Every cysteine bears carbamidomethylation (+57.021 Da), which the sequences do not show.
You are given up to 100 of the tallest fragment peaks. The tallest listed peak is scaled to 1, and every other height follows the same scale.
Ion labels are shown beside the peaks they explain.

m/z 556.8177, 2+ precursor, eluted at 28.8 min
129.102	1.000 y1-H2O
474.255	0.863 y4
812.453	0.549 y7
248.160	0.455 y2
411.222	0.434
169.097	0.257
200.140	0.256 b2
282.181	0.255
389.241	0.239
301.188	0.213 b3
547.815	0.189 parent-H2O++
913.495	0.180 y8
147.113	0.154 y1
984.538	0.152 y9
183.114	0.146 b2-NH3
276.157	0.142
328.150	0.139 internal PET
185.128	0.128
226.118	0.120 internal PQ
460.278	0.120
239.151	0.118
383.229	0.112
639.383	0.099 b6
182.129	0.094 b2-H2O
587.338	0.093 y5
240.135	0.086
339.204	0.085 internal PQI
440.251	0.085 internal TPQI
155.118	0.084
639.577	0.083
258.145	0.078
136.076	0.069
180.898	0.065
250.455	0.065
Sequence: KATPQIPETK (0.99)
PTMs: none
Precursor mass error: -2.6 ppm
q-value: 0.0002
Measured neutral mass: 1111.621 Da
Residues the ladder does not order: P4-Q5, P7-E8

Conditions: The analysed material came from Mus musculus. Experimental condition: strain: E14 mouse embryonic stem cells; material: cell lysate; genotype: stable expression of human PADI4; extract: cyclic peptide pull-down. Protein digestion was performed with trypsin. Which instrument and fragmentation? Q Exactive and HCD.